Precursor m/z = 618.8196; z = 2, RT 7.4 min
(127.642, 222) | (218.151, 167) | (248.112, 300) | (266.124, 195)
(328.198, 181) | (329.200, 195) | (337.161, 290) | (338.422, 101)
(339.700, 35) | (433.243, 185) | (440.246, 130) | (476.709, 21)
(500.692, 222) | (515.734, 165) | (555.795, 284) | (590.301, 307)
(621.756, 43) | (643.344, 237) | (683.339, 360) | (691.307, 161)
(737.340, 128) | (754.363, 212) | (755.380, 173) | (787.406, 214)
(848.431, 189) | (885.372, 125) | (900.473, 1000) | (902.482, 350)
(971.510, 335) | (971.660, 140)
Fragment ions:
218.151 → y2 +AK
433.243 → y4 +SQ
900.473 → y8
971.510 → y9 +A
590.301 → y11++ +AH
266.124 → b3 +GAH
337.161 → b4 +A
691.307 → b7 +PQE
328.198 → y3-H2O
248.112 → b3-H2O
Assignment: GAHAPQELSQAK
Conf.: 0.99
Molecular formula: C52H85N17O18
Mass error: -1.0 ppm
From protein: Hypermethylated in cancer 2 protein (HIC2, E1BDC0)
Location: 183-194
Organism: Bos taurus
Neutral mass: 1235.625 Da

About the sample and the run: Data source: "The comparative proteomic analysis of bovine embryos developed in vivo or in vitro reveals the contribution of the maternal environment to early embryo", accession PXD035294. The sample under study is from Bos taurus. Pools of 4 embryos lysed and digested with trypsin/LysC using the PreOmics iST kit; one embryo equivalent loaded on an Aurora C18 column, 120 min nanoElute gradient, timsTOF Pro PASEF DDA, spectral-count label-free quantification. Sample conditions: material: pool of 4 embryos; time: blastocyst. The digest was prepared with trypsin. Acquisition instrument: timsTOF.